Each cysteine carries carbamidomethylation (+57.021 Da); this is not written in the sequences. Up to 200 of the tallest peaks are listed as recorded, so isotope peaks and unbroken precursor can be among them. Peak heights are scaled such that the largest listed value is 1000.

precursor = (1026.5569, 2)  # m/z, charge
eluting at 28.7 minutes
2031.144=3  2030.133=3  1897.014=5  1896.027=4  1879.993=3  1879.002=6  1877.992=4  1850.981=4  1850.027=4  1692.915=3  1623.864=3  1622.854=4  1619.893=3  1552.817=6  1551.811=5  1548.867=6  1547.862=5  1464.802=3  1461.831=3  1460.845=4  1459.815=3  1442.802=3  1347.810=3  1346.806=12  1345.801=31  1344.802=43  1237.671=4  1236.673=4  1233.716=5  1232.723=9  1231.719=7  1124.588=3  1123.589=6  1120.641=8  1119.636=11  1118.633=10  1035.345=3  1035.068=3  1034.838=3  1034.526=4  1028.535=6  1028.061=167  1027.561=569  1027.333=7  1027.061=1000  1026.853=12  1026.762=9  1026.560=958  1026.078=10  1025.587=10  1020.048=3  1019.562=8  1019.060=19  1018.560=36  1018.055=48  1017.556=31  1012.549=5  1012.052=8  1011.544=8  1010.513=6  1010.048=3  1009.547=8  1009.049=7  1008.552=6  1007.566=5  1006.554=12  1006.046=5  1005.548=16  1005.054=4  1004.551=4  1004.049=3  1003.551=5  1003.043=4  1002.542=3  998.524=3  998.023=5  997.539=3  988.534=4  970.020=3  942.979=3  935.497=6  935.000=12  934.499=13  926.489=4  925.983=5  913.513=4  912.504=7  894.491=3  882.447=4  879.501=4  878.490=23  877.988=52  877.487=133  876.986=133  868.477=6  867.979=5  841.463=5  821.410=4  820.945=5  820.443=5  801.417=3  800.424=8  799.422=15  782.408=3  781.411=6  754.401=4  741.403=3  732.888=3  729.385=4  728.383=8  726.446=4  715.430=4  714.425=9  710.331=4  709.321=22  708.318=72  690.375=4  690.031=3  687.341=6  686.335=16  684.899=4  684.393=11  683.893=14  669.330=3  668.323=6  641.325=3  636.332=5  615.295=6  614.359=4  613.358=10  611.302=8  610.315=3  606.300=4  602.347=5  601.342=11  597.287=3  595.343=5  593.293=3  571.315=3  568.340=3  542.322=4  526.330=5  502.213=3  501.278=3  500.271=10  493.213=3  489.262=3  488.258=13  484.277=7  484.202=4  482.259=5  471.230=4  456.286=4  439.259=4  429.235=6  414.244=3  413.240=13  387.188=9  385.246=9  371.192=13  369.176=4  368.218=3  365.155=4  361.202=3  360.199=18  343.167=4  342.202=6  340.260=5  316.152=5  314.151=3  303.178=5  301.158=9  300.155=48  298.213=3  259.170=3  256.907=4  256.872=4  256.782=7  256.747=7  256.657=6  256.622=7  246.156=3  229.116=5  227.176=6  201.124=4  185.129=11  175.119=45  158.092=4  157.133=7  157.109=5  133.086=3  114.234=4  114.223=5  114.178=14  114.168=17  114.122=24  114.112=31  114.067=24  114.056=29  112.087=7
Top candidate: LADLASDLLLQYLLQGGAR + a sodium ion in place of a proton (+21.982 Da) (site open) (confidence 0.90)
Precursor neutral mass: 2051.099 Da
Peaks accounted for: Imm-R-NH3 at 112.087 | y1-H2O at 157.109 | a2 at 157.133 | y1-NH3 at 158.092 | y1 at 175.119 | b2 at 185.129 | int(DL-CO) at 201.124 | int(LL) at 227.176 | int(DL) at 229.116 | y2 at 246.156 | b3 at 300.155 | b3 iso1 at 301.158 | y3 at 303.178 | int(LLL) at 340.260 | y4 at 360.199 | y4 iso1 at 361.202 | int(ADLA) at 371.192 | a4 at 385.246 | int(DLAS) at 387.188 | b4 at 413.240 | b4 iso1 at 414.244 | a5 at 456.286 | y5-NH3 at 471.230 | b5 at 484.277 | y5 at 488.258 | y5 iso1 at 489.262 | b6 at 571.315 | y6 at 601.342 | y6 iso1 at 602.347 | b7 at 708.318 | b7 iso1 at 709.321 | b7 iso2 at 710.331 | y7 at 714.425 | y7 iso1 at 715.430 | y13-NH3²⁺ at 732.888 | y13²⁺ at 741.403 | y15²⁺ at 820.443 | y15²⁺ iso1 at 820.945 | y16-H2O²⁺ at 867.979 | y16-H2O²⁺ iso1 at 868.477 | y16²⁺ at 876.986 | y16²⁺ iso1 at 877.487 | y16²⁺ iso2 at 877.988 | y16²⁺ iso3 at 878.490 | y17-NH3²⁺ at 925.983 | y17-NH3²⁺ iso1 at 926.489 | y18²⁺ at 970.020 | y9 at 1005.548 | y9 iso1 at 1006.554 | parent-H2O²⁺ at 1017.556 | parent-NH3²⁺ at 1018.055 | parent-NH3²⁺ iso1 at 1018.560 | parent-NH3²⁺ iso2 at 1019.060 | parent-NH3²⁺ iso3 at 1019.562 | parent²⁺ at 1026.560 | parent²⁺ iso1 at 1027.061 | parent²⁺ iso2 at 1027.561 | parent²⁺ iso3 at 1028.061 | y10 at 1118.633 | y10 iso1 at 1119.636 | y10 iso2 at 1120.641 | y11 at 1231.719 | y11 iso1 at 1232.723 | y11 iso2 at 1233.716 | y12 at 1344.802 | y12 iso1 at 1345.801 | y12 iso2 at 1346.806 | y12 iso3 at 1347.810 | y14-NH3 at 1551.811 | y14-NH3 iso1 at 1552.817 | y15-NH3 at 1622.854 | y15-NH3 iso1 at 1623.864 | b15 at 1692.915 | b18 at 1877.992 | b18 iso1 at 1879.002 | b18 iso2 at 1879.993

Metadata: The study covers Homo sapiens and Mus musculus. Conditions of this sample: strain: SH-SY5Y; material: SH-SY5Y cells differentiated into neurons; genotype: wild type; treatment: anti-sacsin immunoprecipitation; extract: sacsin immunoprecipitation eluate; method: Q Exactive HF. Peptides were produced with trypsin as the protease. MS2 fragmentation method: HCD.